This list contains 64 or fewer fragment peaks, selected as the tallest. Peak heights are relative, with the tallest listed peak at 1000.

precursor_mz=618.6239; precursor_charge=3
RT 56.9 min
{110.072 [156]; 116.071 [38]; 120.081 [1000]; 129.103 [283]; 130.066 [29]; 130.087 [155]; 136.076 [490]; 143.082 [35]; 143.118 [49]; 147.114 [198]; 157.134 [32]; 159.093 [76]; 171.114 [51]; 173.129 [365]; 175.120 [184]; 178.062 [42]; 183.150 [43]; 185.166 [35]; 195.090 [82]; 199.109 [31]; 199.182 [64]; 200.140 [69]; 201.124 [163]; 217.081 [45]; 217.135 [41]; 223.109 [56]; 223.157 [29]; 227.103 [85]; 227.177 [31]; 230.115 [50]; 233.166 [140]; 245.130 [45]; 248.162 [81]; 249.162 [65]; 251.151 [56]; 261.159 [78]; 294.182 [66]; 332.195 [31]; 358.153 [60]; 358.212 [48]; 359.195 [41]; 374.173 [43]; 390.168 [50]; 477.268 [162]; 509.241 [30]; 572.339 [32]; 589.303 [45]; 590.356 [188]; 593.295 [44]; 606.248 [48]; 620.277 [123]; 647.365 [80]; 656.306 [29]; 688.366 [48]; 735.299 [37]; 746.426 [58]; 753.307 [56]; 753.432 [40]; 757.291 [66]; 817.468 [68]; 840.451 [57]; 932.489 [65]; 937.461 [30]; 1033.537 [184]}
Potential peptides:
- FPEYSEFNSYLTQTK, 99%
Calculated mass: 1852.8519 Da | Matched intensity: 53% | Bond coverage: 8 of 14 | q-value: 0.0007 | Order taken from the database: F1-P2, Y4-E6, F7-N8, S9-Y10, T12-Q13
Marked peaks:
120.08,imm(F)
136.08,imm(Y)
129.10,y1-H2O
147.11,y1
590.36,y5
477.27,y4
130.09,y1-NH3
227.10,int. PE
248.16,y2
840.45,y7
753.31,b6
390.17,int. PEY
230.12,int. TQ
358.21,y3-H2O
606.25,int. PEYSE
217.08,int. SE
245.13,b2
374.17,b3
359.20,y3-NH3
217.14,a2
116.07,y2-NH3++
735.30,b6-H2O
572.34,y5-H2O
199.11,int. PE-CO
937.46,y8-NH3

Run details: Digestion of the proteins employed trypsin. Fragmentation was done with HCD.